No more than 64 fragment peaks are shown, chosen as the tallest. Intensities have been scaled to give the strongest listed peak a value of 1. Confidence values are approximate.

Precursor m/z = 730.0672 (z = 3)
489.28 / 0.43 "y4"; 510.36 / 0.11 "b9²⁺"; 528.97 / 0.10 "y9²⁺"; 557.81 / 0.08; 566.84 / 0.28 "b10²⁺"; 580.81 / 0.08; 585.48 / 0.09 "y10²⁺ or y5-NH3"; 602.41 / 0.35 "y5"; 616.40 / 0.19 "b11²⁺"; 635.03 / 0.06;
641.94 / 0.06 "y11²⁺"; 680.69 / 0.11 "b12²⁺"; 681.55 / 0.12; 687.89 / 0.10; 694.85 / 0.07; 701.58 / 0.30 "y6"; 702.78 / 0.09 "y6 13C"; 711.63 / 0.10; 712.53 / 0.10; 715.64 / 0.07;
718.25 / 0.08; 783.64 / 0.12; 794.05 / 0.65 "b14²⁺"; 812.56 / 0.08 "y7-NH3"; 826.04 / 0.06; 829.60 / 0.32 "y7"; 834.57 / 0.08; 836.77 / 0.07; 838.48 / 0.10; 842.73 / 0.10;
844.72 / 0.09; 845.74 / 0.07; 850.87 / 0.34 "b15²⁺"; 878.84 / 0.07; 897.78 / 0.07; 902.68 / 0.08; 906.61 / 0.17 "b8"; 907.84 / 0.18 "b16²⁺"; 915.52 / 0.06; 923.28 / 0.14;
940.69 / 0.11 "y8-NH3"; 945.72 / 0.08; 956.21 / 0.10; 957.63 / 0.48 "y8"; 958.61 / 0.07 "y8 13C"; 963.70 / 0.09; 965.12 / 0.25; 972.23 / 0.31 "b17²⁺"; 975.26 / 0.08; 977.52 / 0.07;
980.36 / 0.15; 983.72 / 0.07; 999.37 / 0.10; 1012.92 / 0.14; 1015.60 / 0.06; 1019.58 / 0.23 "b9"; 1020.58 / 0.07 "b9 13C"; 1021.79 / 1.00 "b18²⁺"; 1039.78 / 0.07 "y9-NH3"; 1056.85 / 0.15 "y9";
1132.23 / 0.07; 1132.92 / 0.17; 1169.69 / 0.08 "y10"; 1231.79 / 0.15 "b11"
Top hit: SDDKEAFLLLVQQVINEVK
Estimated confidence: firm
Calculated mass: 2187.1787 Da
Mass error: +0.5 ppm
Explained intensity: 66%
Backbone bonds with an ion: 11 of 18
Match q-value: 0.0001
Source protein: Probable flagellar assembly protein FliH (fliH, P23449)
Location: 109-127
Precursor neutral mass: 2187.180 Da

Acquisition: Derived from Bacillus subtilis subsp. subtilis str. 168. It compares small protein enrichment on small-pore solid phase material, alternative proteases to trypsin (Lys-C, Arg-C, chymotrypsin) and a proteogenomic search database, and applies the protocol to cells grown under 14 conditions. Digested with trypsin. The spectra were recorded with CID fragmentation. The fragment scans are low resolution (about ±0.5 m/z).